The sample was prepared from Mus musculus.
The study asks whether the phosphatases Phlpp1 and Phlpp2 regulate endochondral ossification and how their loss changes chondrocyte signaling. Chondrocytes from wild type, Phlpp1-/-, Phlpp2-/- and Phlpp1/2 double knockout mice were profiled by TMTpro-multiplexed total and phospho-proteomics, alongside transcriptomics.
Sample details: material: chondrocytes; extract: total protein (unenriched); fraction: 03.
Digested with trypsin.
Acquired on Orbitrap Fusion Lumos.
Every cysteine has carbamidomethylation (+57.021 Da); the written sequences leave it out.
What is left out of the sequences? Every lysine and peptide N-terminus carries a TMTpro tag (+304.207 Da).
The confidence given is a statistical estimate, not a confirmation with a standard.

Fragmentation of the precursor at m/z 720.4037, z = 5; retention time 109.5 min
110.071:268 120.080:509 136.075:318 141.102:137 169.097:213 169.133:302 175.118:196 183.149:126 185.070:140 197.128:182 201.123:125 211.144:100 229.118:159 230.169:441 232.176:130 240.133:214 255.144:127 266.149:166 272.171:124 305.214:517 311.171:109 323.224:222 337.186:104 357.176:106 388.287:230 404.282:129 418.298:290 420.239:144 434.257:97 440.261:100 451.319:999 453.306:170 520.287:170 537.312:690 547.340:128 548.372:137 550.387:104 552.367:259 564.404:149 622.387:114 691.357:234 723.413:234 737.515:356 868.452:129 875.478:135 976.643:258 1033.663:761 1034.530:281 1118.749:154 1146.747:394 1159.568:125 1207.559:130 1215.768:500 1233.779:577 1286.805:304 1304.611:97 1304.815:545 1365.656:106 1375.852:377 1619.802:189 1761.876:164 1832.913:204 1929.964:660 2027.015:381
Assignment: KPAAGLSAAPVPPAAAPLLDFSSDSVPPAPR plus a sodium ion in place of a proton (+21.982 Da), site not determined
Estimated confidence: 0.90
Taxon: Mus musculus | Observed mass: 3596.982 Da
Fragment assignments:
110.071 268 n/a
120.080 509 immonium F
136.075 318 n/a
141.102 137 int(PA-CO)
169.097 213 int(PA)
169.133 302 int(PV-CO)
175.118 196 y1
183.149 126 int(PL-CO)
185.070 140 n/a
197.128 182 int(PV)
201.123 125 int(LS)
211.144 100 int(PL)
229.118 159 n/a
230.169 441 n/a
232.176 130 n/a
240.133 214 int(PAA)
255.144 127 y2-NH3
266.149 166 int(PPA)
272.171 124 y2
305.214 517 whole tag
311.171 109 int(PAAA)
323.224 222 n/a
337.186 104 int(PPAA)
357.176 106 n/a
388.287 230 n/a
404.282 129 n/a
418.298 290 n/a
420.239 144 n/a
434.257 97 n/a
440.261 100 y4
451.319 999 n/a
453.306 170 b3^2+
520.287 170 y5-NH3
537.312 690 y5
547.340 128 n/a
548.372 137 n/a
550.387 104 n/a
552.367 259 n/a
564.404 149 n/a
622.387 114 n/a
691.357 234 n/a
723.413 234 y7
737.515 356 b1
868.452 129 n/a
875.478 135 n/a
976.643 258 b4
1033.663 761 b5
1034.530 281 n/a
1118.749 154 a6
1146.747 394 b6
1159.568 125 y11
1207.559 130 n/a
1215.768 500 b7-H2O
1233.779 577 b7
1286.805 304 b8-H2O
1304.611 97 n/a
1304.815 545 b8
1365.656 106 n/a
1375.852 377 b9
1619.802 189 y15
1761.876 164 y17
1832.913 204 y18
1929.964 660 y19
2027.015 381 y20